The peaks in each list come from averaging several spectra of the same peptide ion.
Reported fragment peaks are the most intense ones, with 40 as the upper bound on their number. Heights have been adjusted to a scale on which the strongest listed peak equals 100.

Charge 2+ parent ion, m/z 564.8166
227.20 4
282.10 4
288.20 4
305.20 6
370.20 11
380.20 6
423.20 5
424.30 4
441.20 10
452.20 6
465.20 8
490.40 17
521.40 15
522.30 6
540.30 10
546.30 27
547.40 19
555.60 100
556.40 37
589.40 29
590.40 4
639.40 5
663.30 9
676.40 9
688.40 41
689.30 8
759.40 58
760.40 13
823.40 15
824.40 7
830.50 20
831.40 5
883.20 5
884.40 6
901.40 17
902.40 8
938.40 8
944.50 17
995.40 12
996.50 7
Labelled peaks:
- 490.40: y4
- 589.40: y5
- 688.40: y6
- 759.40: y7
- 380.20: y7++
- 830.50: y8
- 944.50: y9
- 521.40: y10++
- 370.20: b4
- 441.20: b5
- 540.30: b6
- 639.40: b7
- 282.10: b3-NH3
- 423.20: b5-H2O
- 555.60: precursor-H2O++
- 590.40: y5 13C
- 689.30: y6 13C
- 760.40: y7 13C
- 831.40: y8 13C
Plausible peptides:
  SPNAAVVTLEK: 99%
Formula: C49H85N13O17; Intensity explained: 63%; Protein match: DNA-directed RNA polymerase II subunit RPB11 (rpb11, P87123); Position in protein: 26-36; Organism: Schizosaccharomyces pombe

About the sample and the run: The sample was taken from Schizosaccharomyces pombe. Fragmentation method: CID. Expect fragment mass errors of up to 0.5 m/z.